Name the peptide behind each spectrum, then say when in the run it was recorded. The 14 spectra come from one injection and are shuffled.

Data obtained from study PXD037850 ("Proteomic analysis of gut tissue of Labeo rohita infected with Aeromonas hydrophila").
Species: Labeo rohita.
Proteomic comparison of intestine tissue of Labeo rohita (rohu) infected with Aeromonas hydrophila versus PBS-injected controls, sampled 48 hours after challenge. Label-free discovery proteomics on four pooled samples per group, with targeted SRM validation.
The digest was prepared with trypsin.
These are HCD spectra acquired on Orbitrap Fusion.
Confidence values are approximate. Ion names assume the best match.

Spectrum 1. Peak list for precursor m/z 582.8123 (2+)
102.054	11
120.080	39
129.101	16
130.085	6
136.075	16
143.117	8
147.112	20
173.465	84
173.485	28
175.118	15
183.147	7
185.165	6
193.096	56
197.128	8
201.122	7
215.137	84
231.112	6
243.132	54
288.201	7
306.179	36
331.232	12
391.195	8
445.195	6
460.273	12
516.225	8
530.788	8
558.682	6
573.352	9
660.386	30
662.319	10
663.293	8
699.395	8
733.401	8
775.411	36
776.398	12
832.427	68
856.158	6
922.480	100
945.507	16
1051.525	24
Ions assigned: y1 +K 147.112; y3 +AL 331.232; y4 +E 460.273; y5 +L 573.352; y6 +S 660.386; y7 +D 775.411; y8 +F 922.480; y9 +E 1051.525; b2 +LE 243.132; y1-H2O 129.101; y1-NH3 130.085; a2 215.137; SL internal 201.122; imm(E) 102.054; imm(F) 120.080
Rank 1: LEFDSLEALK
Conf.: secure
Elution time: 74.9 minutes

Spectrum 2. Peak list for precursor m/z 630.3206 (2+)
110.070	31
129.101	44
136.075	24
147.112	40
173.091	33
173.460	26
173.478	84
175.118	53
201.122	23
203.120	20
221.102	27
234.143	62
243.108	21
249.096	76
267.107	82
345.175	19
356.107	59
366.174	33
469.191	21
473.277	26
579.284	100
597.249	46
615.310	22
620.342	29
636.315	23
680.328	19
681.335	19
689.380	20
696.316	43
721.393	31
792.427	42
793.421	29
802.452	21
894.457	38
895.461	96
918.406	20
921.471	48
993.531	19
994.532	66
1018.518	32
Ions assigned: y1 +R 175.118; y4 +QEF 579.284; y5 +T 680.328; y6 +L 793.421; y7 +T 894.457; y8 +V 993.531; b2 +EH 267.107; b3 +V 366.174; b2-H2O 249.096; imm(H) 110.070
Rank 1: EHVTLTQEFR
Conf.: secure
Elution time: 40.5 minutes

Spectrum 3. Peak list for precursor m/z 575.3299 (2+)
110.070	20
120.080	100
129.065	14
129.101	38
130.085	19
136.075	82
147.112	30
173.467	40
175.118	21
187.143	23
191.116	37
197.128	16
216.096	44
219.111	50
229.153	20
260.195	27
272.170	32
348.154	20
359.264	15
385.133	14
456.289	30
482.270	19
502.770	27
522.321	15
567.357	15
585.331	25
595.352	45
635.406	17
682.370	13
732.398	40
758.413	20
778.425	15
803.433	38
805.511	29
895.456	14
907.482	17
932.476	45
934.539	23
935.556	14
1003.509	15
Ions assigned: y1 +K 147.112; y2 +I 260.195; y3 +V 359.264; y4 +Y 522.321; y5 +L 635.406; y7 +GL 805.511; b2 +TN 216.096; y1-H2O 129.101; y1-NH3 130.085; b4-NH3 385.133; imm(Y) 136.075
Rank 1: TNEGLLYVIK
Conf.: secure
Elution time: 66.6 minutes

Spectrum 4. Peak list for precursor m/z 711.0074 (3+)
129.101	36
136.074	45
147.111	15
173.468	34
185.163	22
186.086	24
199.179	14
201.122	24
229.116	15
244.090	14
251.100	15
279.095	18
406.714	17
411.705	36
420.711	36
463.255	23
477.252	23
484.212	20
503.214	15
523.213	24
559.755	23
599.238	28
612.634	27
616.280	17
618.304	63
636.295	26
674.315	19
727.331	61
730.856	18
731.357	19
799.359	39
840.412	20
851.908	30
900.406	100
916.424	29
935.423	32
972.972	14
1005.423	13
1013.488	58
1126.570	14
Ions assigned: y1 +K 147.111; y4 +C[+57.0215]TD 523.213; y5 +L 636.295; y6 +Y 799.359; y7 +T 900.406; y8 +L 1013.488; y9 +L 1126.570; y15^3 618.304; b2 +YD 279.095; b8 1005.423; b8^2 503.214; b9^2 +L 559.755; b15^2 935.423; y1-H2O 129.101; a2 251.100; DPRD internal 484.212; PRDDD internal 599.238; PRDDDK internal 727.331; imm(Y) 136.074
Rank 1: YDPRDDDKLLTYLC[+57.0215]TDK
Conf.: secure
Elution time: 68.8 minutes

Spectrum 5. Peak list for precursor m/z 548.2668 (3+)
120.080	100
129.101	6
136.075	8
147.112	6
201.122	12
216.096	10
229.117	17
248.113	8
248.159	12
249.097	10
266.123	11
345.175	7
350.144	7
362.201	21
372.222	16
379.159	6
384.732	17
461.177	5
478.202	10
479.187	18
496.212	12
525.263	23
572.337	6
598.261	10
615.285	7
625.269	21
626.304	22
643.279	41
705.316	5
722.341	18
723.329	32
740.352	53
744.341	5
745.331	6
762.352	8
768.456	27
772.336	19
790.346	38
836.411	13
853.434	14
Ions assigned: y1 +K 147.112; y2 +T 248.159; y3 +N 362.201; y4 +Y 525.263; y5 +T 626.304; y6 +N 740.352; y7 +L 853.434; b2 +QH 266.123; b4 +TE 496.212; b5 +F 643.279; b6 +F 790.346; y1-H2O 129.101; y3-NH3 345.175; y6-H2O 722.341; y6-NH3 723.329; y7-NH3 836.411; b2-H2O 248.113; b2-NH3 249.097; b3-NH3 350.144; b4-H2O 478.202; b4-NH3 479.187; b5-H2O 625.269; b6-H2O 772.336; a5 615.285; a6 762.352; NT internal 216.096; NTY internal 379.159; imm(F) 120.080; imm(Y) 136.075
Rank 1: QHTEFFLNTYNTK
Conf.: secure
Elution time: 52.1 minutes

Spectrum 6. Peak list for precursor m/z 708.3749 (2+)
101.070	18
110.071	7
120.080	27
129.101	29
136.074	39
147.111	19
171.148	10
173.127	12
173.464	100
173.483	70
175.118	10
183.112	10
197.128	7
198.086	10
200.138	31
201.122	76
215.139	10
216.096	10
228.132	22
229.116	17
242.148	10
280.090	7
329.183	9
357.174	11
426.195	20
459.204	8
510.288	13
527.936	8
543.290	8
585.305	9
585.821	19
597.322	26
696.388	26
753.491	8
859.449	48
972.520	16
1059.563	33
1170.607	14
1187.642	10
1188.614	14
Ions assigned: y1 +K 147.111; y4 +SYI 510.288; y5 +S 597.322; y6 +V 696.388; y7 +Y 859.449; y9 +SL 1059.563; b2 +DL 229.116; b3 +Q 357.174; y1-H2O 129.101; y10-H2O^2 585.305; b4-H2O 426.195; a2 201.122; a3 329.183; QS-H2O internal 198.086; QS internal 216.096; LQ internal 242.148; imm(Q) 101.070; imm(Y) 136.074
Rank 1: DLQSLYVSSYIK
Conf.: secure
Elution time: 80.7 minutes

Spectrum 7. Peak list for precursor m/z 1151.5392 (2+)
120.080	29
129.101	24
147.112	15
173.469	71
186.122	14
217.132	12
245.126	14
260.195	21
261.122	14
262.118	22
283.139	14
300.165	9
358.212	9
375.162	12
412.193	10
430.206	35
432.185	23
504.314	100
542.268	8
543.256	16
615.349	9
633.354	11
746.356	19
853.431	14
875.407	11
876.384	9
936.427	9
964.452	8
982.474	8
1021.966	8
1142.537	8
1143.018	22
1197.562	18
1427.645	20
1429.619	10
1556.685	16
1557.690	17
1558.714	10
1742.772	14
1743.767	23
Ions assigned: y1 +K 147.112; y2 +L 260.195; y4 +PF 504.314; y5 +E 633.354; y7 +GY 853.431; y8 +E 982.474; y10 +SQ 1197.562; y12 +TE 1427.645; y13 +E 1556.685; y14 +W 1742.772; y16^2 +GK 964.452; b2 +[+42.0106]-AF 261.122; b3 +N 375.162; b4 +G 432.185; b6 +KW 746.356; b7 +E 875.407; y1-H2O 129.101; y5-H2O 615.349; b5-H2O 542.268; b5-NH3 543.256; precursor-H2O^2 1142.537; precursor-NH3^2 1143.018; GK internal 186.122; PF-CO internal 217.132; PF internal 245.126; FN internal 262.118; NGK internal 300.165; PFL internal 358.212; imm(F) 120.080; y13 iso1 1557.690; y14 iso1 1743.767
Rank 1: [+42.0106]-AFNGKWETESQEGYEPFLK
Conf.: secure
Elution time: 84.6 minutes

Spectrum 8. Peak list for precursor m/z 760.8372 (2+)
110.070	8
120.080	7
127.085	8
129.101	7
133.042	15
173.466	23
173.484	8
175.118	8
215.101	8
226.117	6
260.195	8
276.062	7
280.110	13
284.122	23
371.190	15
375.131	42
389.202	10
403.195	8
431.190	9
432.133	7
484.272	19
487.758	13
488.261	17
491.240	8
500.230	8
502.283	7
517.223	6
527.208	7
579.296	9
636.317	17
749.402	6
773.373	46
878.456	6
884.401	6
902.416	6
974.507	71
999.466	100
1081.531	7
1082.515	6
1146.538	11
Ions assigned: y4 491.240; y7 +PNA 773.373; y8 +E 902.416; y9 +P 999.466; y10 +F 1146.538; b2 +VD 215.101; b3 +C[+57.0215] 375.131; y1-H2O 129.101; y8-H2O 884.401; imm(F) 120.080; imm(C(cam)) 133.042
Rank 1: VDC[+57.0215]FPEPNASQEK
Conf.: secure
Elution time: 43.8 minutes

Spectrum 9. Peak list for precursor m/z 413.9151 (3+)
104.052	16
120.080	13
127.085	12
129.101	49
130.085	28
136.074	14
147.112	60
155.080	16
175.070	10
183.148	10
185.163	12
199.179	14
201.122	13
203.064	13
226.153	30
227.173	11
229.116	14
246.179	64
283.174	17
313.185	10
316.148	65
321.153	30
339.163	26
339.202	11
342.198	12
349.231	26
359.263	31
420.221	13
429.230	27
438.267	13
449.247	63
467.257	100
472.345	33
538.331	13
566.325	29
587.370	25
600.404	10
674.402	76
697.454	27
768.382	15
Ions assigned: y1 +K 147.112; y2 +V 246.179; y3 +I 359.263; y4 +L 472.345; y5 +D 587.370; y6 +S 674.402; b2 +KP 226.153; b3 +G 283.174; b5 +PS 467.257; b6 +V 566.325; b8 +SD 768.382; y1-H2O 129.101; y1-NH3 130.085; b5-H2O 449.247; a6 538.331; PG-CO internal 127.085; PG internal 155.080; SD-CO internal 175.070; LI-CO internal 199.179; DL-CO internal 201.122; SD internal 203.064; LI internal 227.173; DL internal 229.116; SDL internal 316.148; PGPS internal 339.163; DLI internal 342.198; SDLI internal 429.230
Rank 1: KPGPSVSDLIVK
Conf.: secure
Elution time: 47.2 minutes

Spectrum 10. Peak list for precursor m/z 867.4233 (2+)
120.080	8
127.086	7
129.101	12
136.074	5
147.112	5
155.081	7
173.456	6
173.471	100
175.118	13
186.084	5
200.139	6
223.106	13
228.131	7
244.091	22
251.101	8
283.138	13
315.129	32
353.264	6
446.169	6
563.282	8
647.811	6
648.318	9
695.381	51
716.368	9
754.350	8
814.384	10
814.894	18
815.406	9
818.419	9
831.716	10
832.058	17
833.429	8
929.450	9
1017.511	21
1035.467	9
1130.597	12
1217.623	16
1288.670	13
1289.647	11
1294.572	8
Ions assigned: y1 +K 147.112; y5 648.318; y7 +GI 818.419; y9 +AQ 1017.511; y10 +L 1130.597; y11 +S 1217.623; y12 +A 1288.670; b2 +DQ 244.091; b3 +A 315.129; b4 +M 446.169; y1-H2O 129.101; y8-NH3 929.450
Rank 1: DQAMASLAQGIEDEKK
Conf.: secure
Elution time: 56.8 minutes

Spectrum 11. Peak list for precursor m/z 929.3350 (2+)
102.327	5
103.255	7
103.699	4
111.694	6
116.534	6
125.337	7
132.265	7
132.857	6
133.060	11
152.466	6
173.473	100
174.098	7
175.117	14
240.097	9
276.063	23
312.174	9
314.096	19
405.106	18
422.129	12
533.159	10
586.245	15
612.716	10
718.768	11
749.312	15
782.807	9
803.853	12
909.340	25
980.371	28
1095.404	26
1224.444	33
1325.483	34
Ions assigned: y1 +R 175.117; y2 +H 312.174; y4 +NC[+57.0215] 586.245; y5 +Y 749.312; y6 +C[+57.0215] 909.340; y7 +A 980.371; y8 +D 1095.404; y9 +E 1224.444; y9^2 612.716; y10 +T 1325.483; b2 +DC[+57.0215] 276.063; b3 +E 405.106; b4 +Q 533.159; y11-NH3^2 718.768; y12-H2O^2 782.807
Rank 1: DC[+57.0215]EQTEDAC[+57.0215]YNC[+57.0215]HR
Conf.: secure
Elution time: 26.5 minutes

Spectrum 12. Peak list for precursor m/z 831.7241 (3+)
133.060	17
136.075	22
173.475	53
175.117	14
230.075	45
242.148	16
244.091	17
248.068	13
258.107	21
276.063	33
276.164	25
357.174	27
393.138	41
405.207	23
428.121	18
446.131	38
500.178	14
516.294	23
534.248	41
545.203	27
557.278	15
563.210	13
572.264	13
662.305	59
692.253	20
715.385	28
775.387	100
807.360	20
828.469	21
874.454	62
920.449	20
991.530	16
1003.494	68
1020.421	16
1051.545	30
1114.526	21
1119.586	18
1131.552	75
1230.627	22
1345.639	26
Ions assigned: y1 +R 175.117; y2 +T 276.164; y3 +E 405.207; y4 +E 534.248; y5 +Q 662.305; y6 +L 775.387; y7 +V 874.454; y8 +E 1003.494; y9 +Q 1131.552; y10 +V 1230.627; y11 +D 1345.639; b2 +DC[+57.0215] 276.063; b5 +STV 563.210; b6 +E 692.253; b9 +SQL 1020.421; y9-NH3 1114.526; y9-H2O^2 557.278; b4-H2O 446.131; b5-H2O 545.203; a2 248.068; QL internal 242.148; QD internal 244.091; QE internal 258.107; LQD internal 357.174
Rank 1: DC[+57.0215]STVESQLQDVQEVLQEETR
Conf.: probable
Elution time: 96.2 minutes

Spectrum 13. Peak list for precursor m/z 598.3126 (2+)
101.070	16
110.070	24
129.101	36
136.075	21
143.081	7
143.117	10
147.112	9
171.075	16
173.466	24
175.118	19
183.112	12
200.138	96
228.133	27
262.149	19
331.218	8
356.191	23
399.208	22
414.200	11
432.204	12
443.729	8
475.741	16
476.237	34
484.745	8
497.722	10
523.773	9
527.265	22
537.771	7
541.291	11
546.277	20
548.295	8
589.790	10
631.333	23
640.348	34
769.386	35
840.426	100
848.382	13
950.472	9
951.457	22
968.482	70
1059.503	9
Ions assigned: y1 +R 175.118; y2 +S 262.149; y3 +H 399.208; y4 +Q 527.265; y5 +L 640.348; y6 +E 769.386; y7 +A 840.426; y8 +Q 968.482; y8^2 484.745; y9^2 +L 541.291; b2 +NL 228.133; b3 +Q 356.191; y8-H2O 950.472; y8-NH3 951.457; y8-H2O^2 475.741; y8-NH3^2 476.237; a2 200.138; precursor-NH3^2 589.790; imm(Q) 101.070; imm(H) 110.070
Rank 1: NLQAELQHSR
Conf.: secure
Elution time: 30.5 minutes

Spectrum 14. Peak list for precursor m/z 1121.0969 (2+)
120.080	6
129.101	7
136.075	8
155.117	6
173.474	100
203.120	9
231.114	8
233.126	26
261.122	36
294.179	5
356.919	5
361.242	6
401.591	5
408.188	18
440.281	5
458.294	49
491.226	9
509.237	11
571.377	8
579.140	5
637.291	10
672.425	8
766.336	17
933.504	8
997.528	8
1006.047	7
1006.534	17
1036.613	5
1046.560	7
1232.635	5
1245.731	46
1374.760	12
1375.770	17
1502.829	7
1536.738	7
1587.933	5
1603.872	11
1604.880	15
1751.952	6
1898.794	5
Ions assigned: y3 +TIK 361.242; y4 +P 458.294; y5 +L 571.377; y6 +T 672.425; y11 1245.731; y12 +E 1374.760; y13 +Q 1502.829; y14 +T 1603.872; y17^2 +PYF 1006.047; b2 +VM 231.114; b4 +PY 491.226; y1-H2O 129.101; y4-H2O 440.281; y17-NH3^2 997.528; a2 203.120; PYF internal 408.188; PYFT internal 509.237; PYFTQ internal 637.291; PYFTQE internal 766.336; imm(F) 120.080; imm(Y) 136.075; y12 iso1 1375.770; y14 iso1 1604.880
Rank 1: VMPYFTQEPLSYLTLPTIK
Conf.: secure
Elution time: 97.8 minutes